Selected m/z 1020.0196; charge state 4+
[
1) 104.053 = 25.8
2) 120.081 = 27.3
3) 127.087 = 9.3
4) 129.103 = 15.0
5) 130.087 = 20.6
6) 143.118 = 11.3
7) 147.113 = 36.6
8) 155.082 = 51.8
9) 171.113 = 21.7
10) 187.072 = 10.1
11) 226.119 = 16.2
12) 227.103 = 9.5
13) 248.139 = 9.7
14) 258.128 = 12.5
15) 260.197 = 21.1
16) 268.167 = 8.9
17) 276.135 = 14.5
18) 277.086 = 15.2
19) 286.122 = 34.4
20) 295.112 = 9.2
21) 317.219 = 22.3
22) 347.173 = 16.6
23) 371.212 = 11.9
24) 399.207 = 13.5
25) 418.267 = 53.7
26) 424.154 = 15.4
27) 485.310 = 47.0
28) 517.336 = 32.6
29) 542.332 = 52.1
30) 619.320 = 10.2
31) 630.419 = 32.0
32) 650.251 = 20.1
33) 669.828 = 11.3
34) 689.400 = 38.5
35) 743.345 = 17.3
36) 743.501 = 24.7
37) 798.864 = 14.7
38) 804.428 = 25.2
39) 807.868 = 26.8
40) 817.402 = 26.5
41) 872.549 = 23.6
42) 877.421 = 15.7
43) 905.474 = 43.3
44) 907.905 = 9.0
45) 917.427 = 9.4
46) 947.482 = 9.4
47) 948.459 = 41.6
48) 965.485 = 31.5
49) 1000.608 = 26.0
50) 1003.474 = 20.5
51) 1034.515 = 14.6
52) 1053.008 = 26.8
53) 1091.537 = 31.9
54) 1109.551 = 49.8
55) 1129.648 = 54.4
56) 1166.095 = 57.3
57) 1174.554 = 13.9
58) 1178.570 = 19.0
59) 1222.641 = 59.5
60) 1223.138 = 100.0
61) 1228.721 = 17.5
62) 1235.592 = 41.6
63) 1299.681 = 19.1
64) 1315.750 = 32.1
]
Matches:
  VAVN(deam)GVQLHYQQTGEGDHAVLLLPGMLGSGETDFGPQLK (confidence 70%)
  VAVNGVQ(deam)LHYQQTGEGDHAVLLLPGMLGSGETDFGPQLK (confidence 5%)
  VAVNGVQLHYQQ(deam)TGEGDHAVLLLPGMLGSGETDFGPQLK (confidence 5%)
  VAVNGVQLHYQ(deam)QTGEGDHAVLLLPGMLGSGETDFGPQLK (confidence 5%)
These differ only in where the modification sits.
Fragment matches, assuming the first:
[
1) 104.053 = 25.8 (immonium M)
2) 120.081 = 27.3 (immonium F)
3) 127.087 = 9.3 (PG-CO internal)
4) 129.103 = 15.0 (y1-H2O)
5) 130.087 = 20.6 (y1-NH3)
6) 143.118 = 11.3 (a2)
7) 147.113 = 36.6 (y1)
8) 155.082 = 51.8 (PG internal)
9) 171.113 = 21.7 (b2)
10) 187.072 = 10.1 (GE internal)
11) 226.119 = 16.2 (PQ internal)
12) 227.103 = 9.5 (none)
13) 248.139 = 9.7 (none)
14) 258.128 = 12.5 (none)
15) 260.197 = 21.1 (y2)
16) 268.167 = 8.9 (LPG internal)
17) 276.135 = 14.5 (none)
18) 277.086 = 15.2 (none)
19) 286.122 = 34.4 (PGM internal)
20) 295.112 = 9.2 (none)
21) 317.219 = 22.3 (none)
22) 347.173 = 16.6 (none)
23) 371.212 = 11.9 (none)
24) 399.207 = 13.5 (LPGM internal)
25) 418.267 = 53.7 (none)
26) 424.154 = 15.4 (none)
27) 485.310 = 47.0 (y4)
28) 517.336 = 32.6 (none)
29) 542.332 = 52.1 (y5)
30) 619.320 = 10.2 (none)
31) 630.419 = 32.0 (none)
32) 650.251 = 20.1 (none)
33) 669.828 = 11.3 (none)
34) 689.400 = 38.5 (y6)
35) 743.345 = 17.3 (none)
36) 743.501 = 24.7 (none)
37) 798.864 = 14.7 (none)
38) 804.428 = 25.2 (y7)
39) 807.868 = 26.8 (none)
40) 817.402 = 26.5 (y16^2)
41) 872.549 = 23.6 (none)
42) 877.421 = 15.7 (none)
43) 905.474 = 43.3 (y8)
44) 907.905 = 9.0 (none)
45) 917.427 = 9.4 (none)
46) 947.482 = 9.4 (none)
47) 948.459 = 41.6 (none)
48) 965.485 = 31.5 (none)
49) 1000.608 = 26.0 (none)
50) 1003.474 = 20.5 (b19^2)
51) 1034.515 = 14.6 (y9)
52) 1053.008 = 26.8 (b20^2)
53) 1091.537 = 31.9 (y10)
54) 1109.551 = 49.8 (b21^2)
55) 1129.648 = 54.4 (none)
56) 1166.095 = 57.3 (b22^2)
57) 1174.554 = 13.9 (none)
58) 1178.570 = 19.0 (y11)
59) 1222.641 = 59.5 (b23^2)
60) 1223.138 = 100.0 (b23^2 13C)
61) 1228.721 = 17.5 (none)
62) 1235.592 = 41.6 (y12)
63) 1299.681 = 19.1 (b25^2)
64) 1315.750 = 32.1 (none)
]

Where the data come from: organism=Homo sapiens. Digest: trypsin. Precursors were fragmented using HCD.